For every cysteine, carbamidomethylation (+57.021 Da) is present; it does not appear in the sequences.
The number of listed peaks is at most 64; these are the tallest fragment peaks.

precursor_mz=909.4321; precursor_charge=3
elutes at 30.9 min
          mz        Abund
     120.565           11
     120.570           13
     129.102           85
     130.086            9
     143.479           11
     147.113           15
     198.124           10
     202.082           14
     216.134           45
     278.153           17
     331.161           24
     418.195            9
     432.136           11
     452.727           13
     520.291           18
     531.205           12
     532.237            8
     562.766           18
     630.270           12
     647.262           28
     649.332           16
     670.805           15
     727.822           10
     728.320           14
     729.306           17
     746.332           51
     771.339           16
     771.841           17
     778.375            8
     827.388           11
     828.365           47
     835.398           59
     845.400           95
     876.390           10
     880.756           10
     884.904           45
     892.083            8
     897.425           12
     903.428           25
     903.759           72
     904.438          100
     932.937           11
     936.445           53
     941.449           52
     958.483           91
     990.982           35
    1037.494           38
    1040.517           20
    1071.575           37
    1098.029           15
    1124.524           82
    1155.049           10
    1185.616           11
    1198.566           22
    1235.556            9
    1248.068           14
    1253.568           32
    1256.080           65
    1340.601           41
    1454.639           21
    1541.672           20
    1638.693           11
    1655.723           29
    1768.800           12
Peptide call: SKDSNDVVILNSNSESTTGEENKMK
Certainty: high, 99%
Elemental formula: C109H184N32O47S
Precursor error: +1.2 ppm
Share of listed intensity explained: 88%
Backbone bonds with an ion: 22 of 24
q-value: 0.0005
Measured neutral mass: 2725.274 Da
Peak assignments: 129.102 y1-H2O+; 130.086 y1-NH3+; 147.113 y1+; 198.124 b2-H2O+; 202.082 SN internal; 216.134 b2+; 278.153 y2+; 331.161 b3+; 418.195 b4+; 432.136 DSND internal; 520.291 y4+; 532.237 b5+; 562.766 y10++; 647.262 b6+; 649.332 y5+; 670.805 y12++; 727.822 y13++; 728.320 b7-H2O+; 729.306 b7-NH3+; 746.332 b7+; 771.339 y14++; 771.841 y14++ isotope; 778.375 y6+; 827.388 b8-H2O+; 828.365 y15++; 835.398 y7+; 845.400 b8+; 876.390 y16-NH3++; 884.904 y16++; 903.428 precursor-H2O+++; 903.759 precursor-NH3+++; 932.937 y17-NH3++; 936.445 y8+; 941.449 y17++; 958.483 b9+; 990.982 y18++; 1037.494 y9+; 1040.517 y19++; 1071.575 b10+; 1098.029 y20++; 1124.524 y10+; 1155.049 y21++; 1185.616 b11+; 1198.566 y22++; 1235.556 y11-H2O+; 1253.568 y11+; 1256.080 y23++; 1340.601 y12+; 1454.639 y13+; 1541.672 y14+; 1638.693 y15-NH3+; 1655.723 y15+; 1768.800 y16+

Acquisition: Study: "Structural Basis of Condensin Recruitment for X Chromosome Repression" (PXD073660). Sample species: Caenorhabditis elegans. The study asks how the C. elegans dosage compensation condensin IDC is recruited to the X chromosomes and identifies SDC-3 as an adaptor binding the DPY-27 elbow. Purified recombinant condensin IDC subcomplexes and SDC-3 fragments were cross-linked with BS3 and analysed by cross-linking mass spectrometry to support cryo-EM structural modelling. Conditions of this sample: treatment: BS3 cross-linking; dose: 0.5 mM BS3; extract: in-gel trypsin digest of cross-linked bands. The sample was digested using trypsin. Source instrument: Orbitrap Ascend.